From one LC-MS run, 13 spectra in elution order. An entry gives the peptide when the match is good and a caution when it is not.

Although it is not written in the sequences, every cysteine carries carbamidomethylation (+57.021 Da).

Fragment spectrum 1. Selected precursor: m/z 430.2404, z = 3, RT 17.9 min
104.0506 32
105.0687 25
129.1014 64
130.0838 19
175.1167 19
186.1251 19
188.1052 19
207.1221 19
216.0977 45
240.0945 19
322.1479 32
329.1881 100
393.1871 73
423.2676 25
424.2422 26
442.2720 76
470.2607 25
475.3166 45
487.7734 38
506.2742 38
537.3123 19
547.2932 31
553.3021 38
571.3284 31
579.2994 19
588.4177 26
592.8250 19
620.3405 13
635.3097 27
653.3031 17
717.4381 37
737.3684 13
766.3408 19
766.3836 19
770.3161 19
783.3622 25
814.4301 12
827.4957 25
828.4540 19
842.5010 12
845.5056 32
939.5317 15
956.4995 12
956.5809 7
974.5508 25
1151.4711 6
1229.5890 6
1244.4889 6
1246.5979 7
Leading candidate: SQVEQELTKVK
Probability correct: 0.99
Competing matches: none in contention
Mods: none
Chemical formula: C55H97N15O20
Neutral mass: 1287.699 Da
Stretches of unproven order: S1-Q2, T8-K11
Identified fragments: y4 475.3166; y5 588.4177; y6 717.4381; y7 845.5056; y8 974.5508; y8++ 487.7734; y9++ 537.3123; b2 216.0977; y1-H2O 129.1014; y1-NH3 130.0838; y7-H2O 827.4957; y10-NH3++ 592.8250; a2 188.1052; parent-H2O+++ 424.2422

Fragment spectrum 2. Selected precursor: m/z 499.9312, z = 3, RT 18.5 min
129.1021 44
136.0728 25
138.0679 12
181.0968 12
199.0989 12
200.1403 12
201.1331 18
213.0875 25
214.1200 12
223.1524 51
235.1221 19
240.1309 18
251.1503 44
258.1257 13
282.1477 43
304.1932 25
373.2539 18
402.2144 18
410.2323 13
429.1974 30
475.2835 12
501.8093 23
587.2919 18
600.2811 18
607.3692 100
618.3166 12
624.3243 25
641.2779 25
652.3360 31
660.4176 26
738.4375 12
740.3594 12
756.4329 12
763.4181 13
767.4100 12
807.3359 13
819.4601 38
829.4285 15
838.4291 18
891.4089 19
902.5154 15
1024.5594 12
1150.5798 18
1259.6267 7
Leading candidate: HLPTTEPDPHVVR
Probability correct: 0.90
Competing matches: none in contention
Mods: none
Chemical formula: C66H104N20O20
Neutral mass: 1496.772 Da
Stretches of unproven order: H1-L2, T4-E6, P7-D8, P9-H10, V11-R13
Identified fragments: y3 373.2539; y5 607.3692; y5++ 304.1932; y7 819.4601; y7++ 410.2323; y10 1150.5798; y11++ 624.3243; b2 251.1503; b8 891.4089; a2 223.1524; internal PTTE 429.1974; internal PTTEPD 641.2779

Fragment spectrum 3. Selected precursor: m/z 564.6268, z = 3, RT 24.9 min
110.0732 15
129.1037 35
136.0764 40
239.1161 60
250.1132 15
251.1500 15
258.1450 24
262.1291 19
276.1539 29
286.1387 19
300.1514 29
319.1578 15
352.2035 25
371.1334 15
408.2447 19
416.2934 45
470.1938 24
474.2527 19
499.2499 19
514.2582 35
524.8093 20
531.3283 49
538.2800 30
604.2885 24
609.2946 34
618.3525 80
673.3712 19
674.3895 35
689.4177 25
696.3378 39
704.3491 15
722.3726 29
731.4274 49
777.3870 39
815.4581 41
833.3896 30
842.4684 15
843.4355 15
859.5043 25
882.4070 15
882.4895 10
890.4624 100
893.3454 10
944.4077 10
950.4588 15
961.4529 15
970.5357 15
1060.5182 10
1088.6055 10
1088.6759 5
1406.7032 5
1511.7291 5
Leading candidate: [Gln->pyro-Glu]-QIQNHTQQLSDLKR
Probability correct: 0.90
Competing matches: none in contention
Mods: cyclisation to pyroglutamate on the N-terminus
Chemical formula: C71H118N24O24
Neutral mass: 1690.859 Da
Stretches of unproven order: Q1-H5, T6-Q7, L12-R14
Identified fragments: y3 416.2934; y4 531.3283; y5 618.3525; y6 731.4274; y7 859.5043; y9 1088.6055; b5 604.2885; b7 833.3896; b8 961.4529; y7-NH3 842.4684; y8-NH3 970.5357; b8-NH3 944.4077; imm. H 110.0732

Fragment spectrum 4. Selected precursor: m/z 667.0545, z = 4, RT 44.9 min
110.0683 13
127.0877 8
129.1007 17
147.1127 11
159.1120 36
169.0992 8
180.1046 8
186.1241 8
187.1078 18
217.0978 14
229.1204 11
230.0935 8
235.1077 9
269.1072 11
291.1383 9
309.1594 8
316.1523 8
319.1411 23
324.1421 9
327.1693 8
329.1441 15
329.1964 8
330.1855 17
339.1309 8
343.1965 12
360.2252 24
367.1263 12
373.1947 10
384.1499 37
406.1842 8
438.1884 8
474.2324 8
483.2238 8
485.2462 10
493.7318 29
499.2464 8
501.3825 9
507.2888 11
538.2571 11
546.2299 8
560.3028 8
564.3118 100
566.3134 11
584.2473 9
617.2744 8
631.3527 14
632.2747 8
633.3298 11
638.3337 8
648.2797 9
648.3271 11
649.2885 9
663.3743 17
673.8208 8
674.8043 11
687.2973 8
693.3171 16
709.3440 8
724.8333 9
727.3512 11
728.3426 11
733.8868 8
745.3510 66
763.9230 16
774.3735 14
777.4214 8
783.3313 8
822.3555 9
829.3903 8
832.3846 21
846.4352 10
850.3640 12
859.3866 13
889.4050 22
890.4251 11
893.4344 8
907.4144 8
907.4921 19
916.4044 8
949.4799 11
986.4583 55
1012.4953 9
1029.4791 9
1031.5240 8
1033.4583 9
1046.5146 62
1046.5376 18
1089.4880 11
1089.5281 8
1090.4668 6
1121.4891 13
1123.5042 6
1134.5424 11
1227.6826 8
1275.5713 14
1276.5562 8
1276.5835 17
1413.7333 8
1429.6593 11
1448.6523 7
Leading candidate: unassigned
Neutral mass: 2664.189 Da

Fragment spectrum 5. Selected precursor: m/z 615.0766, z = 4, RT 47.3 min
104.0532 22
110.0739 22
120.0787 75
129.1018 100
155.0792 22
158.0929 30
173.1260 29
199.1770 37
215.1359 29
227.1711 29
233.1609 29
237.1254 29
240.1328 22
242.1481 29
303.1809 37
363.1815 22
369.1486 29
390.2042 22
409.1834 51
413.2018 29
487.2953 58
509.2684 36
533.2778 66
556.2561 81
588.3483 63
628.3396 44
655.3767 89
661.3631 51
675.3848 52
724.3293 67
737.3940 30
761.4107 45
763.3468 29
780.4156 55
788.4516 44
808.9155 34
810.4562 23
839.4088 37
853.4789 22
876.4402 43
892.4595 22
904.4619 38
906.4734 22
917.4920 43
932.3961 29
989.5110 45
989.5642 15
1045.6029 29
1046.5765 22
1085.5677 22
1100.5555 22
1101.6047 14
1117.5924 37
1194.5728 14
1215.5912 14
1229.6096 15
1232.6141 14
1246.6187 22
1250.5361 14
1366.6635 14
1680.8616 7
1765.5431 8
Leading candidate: unidentified
Neutral mass: 2456.277 Da

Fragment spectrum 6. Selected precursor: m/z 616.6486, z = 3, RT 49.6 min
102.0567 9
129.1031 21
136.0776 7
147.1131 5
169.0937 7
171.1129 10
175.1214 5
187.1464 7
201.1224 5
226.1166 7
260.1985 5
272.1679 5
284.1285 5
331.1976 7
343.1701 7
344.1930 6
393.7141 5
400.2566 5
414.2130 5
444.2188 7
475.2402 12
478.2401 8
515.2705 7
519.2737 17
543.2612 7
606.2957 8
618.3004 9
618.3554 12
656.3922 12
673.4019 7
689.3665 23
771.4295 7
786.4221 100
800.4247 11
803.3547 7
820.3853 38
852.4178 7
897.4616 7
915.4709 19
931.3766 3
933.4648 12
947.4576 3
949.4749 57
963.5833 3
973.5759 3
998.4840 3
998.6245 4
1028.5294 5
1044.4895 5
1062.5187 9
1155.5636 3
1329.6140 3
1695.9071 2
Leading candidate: FDSKQDVIEPAVCALR
Probability correct: 0.90
Competing matches: none in contention
Mods: only the fixed ones
Chemical formula: C80H130N22O26S
Neutral mass: 1846.924 Da
Stretches of unproven order: F1-Q5, D6-V7, A11-V12, C13-L15
Identified fragments: y1 175.1214; y4 519.2737; y6 689.3665; y7 786.4221; y7++ 393.7141; y8 915.4709; b5 606.2957; b7 820.3853; b8 933.4648; b9 1062.5187; y8-H2O 897.4616; b7-NH3 803.3547; b9-H2O 1044.4895; internal AV 171.1129; internal SKQ 344.1930

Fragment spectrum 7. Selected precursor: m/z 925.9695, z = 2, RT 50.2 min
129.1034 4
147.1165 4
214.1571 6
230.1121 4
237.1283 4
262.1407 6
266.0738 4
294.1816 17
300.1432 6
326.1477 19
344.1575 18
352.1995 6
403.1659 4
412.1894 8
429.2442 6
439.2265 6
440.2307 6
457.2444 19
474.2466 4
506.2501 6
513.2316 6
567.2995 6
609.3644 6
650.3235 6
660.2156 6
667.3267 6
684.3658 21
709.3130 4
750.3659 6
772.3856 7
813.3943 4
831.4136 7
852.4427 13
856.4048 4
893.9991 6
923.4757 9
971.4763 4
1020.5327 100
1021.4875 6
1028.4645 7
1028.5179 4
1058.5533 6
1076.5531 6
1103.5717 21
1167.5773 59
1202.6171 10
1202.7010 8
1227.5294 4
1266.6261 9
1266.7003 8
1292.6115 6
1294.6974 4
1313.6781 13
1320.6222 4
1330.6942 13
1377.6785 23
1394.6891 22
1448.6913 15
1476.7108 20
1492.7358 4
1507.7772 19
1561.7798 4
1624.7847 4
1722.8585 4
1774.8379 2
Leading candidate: NTQIQVM[Oxidation]PAGGETTLFK
Probability correct: 0.99
Competing matches: none in contention
Mods: oxidation on M7
Chemical formula: C80H131N21O27S
Neutral mass: 1849.924 Da
Stretches of unproven order: N1-Q3, G10-E12, T13-L15, F16-K17
Identified fragments: y2 294.1816; y5 609.3644; y8 852.4427; y9 923.4757; y10 1020.5327; y11 1167.5773; y12 1266.6261; y13 1394.6891; y14 1507.7772; b3 344.1575; b4 457.2444; b6 684.3658; b7 831.4136; y1-H2O 129.1034; y11-CH4SO 1103.5717; y13-CH4SO 1330.6942; y13-NH3 1377.6785; b3-H2O 326.1477; b4-H2O 439.2265; b5-H2O 567.2995; b7-H2O 813.3943; a4 429.2442; internal TQ 230.1121; internal PAGGET 513.2316

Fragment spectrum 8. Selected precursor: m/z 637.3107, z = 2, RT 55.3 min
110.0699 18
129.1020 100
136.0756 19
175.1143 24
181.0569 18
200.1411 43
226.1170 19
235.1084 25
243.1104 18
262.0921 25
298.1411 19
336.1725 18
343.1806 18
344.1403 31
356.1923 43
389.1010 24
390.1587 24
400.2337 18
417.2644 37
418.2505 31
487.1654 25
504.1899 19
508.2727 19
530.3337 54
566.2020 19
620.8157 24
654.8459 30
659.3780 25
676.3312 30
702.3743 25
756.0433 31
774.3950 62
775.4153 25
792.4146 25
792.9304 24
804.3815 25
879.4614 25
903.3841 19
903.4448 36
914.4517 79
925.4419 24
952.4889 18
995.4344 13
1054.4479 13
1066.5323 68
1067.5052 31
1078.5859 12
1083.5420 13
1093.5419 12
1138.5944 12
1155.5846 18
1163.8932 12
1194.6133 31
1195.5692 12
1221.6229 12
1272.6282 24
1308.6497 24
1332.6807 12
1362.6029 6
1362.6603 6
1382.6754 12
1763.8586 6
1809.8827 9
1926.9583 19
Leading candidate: no confident match
Neutral mass: 1272.607 Da

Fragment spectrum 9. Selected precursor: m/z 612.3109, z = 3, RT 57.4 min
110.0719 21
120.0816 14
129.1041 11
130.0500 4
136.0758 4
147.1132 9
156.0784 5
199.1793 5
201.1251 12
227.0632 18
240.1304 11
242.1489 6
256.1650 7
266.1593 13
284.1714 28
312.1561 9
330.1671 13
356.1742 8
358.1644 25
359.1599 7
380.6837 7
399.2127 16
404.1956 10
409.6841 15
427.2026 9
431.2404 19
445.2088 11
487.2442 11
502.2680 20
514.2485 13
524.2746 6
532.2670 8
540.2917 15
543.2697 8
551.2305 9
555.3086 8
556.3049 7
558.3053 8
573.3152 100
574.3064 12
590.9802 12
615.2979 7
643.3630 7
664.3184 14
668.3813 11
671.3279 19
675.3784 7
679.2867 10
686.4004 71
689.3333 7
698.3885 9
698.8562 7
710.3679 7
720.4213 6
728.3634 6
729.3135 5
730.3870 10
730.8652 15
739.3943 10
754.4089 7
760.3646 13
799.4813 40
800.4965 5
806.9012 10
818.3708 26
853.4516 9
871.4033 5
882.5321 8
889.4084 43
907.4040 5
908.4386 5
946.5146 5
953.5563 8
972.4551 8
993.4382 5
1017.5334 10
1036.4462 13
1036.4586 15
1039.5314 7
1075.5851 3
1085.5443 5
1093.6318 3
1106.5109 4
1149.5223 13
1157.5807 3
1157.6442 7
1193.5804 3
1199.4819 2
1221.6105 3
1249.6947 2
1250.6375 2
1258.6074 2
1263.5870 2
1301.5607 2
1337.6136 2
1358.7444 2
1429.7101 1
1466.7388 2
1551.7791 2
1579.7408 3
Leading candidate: EVENSMKASVRDNISR
Probability correct: 0.80
Competing matches: none in contention
Neutral mass: 1833.911 Da
Identified fragments: y8 946.5146; y9 1017.5334; y10++ 573.3152; y13++ 739.3943; y15++ 853.4516; b3 358.1644; b7 818.3708; b7++ 409.6841; b8 889.4084; b8++ 445.2088; y13-H2O++ 730.3870; y13-NH3++ 730.8652; b8-H2O 871.4033; a2 201.1251; a3 330.1671

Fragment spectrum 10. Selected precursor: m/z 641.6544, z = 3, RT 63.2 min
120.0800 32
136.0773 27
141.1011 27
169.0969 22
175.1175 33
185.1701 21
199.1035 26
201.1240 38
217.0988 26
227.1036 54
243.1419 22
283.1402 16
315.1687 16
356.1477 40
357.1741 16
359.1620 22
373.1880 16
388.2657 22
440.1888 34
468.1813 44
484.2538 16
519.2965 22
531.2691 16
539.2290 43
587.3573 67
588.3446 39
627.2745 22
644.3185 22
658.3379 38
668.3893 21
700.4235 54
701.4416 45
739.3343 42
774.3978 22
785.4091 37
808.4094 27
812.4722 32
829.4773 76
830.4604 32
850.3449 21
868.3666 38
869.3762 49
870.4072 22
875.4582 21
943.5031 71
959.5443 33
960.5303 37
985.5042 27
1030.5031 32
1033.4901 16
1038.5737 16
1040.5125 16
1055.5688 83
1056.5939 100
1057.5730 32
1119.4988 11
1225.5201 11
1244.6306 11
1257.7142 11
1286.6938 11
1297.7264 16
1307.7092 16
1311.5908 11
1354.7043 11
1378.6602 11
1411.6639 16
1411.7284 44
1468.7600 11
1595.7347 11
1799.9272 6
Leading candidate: GSDHAASLEPEELAELVR
Probability correct: 0.90
Competing matches: none in contention
Mods: none
Chemical formula: C81H131N23O31
Neutral mass: 1921.941 Da
Stretches of unproven order: G1-A5, S7-L8, P10-E11, A14-V17
Identified fragments: y1 175.1175; y5 587.3573; y6 700.4235; y7 829.4773; y9 1055.5688; b5 468.1813; b6 539.2290; b8 739.3343; b9 868.3666; a5 440.1888

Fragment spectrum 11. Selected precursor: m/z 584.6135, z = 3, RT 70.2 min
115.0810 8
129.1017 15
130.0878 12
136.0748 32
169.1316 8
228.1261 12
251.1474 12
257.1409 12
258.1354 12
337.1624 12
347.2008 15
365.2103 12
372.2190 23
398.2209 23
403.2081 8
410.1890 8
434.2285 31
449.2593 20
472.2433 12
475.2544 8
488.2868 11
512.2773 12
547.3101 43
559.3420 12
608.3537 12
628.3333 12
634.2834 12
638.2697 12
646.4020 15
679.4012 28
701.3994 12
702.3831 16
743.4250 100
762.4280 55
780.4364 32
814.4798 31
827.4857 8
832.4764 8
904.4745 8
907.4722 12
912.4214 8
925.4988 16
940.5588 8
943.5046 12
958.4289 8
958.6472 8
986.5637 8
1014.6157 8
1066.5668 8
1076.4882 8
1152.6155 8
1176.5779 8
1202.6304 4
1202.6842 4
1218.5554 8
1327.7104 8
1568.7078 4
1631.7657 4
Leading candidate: not identified
Neutral mass: 1750.819 Da

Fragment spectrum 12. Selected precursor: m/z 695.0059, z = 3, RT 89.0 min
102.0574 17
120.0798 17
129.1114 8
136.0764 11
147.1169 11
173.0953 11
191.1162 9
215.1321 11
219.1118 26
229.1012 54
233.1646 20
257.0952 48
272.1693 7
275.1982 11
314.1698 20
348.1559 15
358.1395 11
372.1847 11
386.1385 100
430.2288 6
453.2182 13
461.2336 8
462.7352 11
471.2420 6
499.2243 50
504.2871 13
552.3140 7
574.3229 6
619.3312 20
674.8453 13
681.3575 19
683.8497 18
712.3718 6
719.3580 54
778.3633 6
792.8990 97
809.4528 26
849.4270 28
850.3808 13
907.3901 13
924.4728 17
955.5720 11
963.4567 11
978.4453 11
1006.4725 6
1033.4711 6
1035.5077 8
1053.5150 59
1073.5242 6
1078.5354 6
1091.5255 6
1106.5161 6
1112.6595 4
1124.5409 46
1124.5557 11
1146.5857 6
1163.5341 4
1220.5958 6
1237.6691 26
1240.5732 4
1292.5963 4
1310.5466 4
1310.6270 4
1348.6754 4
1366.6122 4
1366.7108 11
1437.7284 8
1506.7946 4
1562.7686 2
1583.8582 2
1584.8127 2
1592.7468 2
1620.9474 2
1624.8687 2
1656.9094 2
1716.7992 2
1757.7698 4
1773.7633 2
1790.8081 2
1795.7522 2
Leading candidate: unknown
Neutral mass: 2081.996 Da

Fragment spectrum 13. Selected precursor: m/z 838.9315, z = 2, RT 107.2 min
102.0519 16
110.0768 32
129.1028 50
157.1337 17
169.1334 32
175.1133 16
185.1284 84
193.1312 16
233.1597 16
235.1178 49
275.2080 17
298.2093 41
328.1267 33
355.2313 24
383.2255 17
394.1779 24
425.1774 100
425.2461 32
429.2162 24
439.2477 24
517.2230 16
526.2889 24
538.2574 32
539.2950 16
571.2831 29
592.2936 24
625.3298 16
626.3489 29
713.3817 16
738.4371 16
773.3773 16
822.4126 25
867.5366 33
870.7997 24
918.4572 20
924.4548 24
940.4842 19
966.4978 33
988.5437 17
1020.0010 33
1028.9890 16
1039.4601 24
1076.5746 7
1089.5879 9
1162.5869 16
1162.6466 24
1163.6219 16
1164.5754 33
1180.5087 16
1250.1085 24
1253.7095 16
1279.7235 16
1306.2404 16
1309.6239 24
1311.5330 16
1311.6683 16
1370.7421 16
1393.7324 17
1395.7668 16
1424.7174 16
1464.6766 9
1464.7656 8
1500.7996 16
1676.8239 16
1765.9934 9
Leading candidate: no confident match
Neutral mass: 1675.848 Da

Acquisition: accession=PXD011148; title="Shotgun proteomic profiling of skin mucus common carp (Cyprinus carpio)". Source organism: Cyprinus carpio. Cleavage enzyme: trypsin. Spectra were acquired on TripleTOF 5600.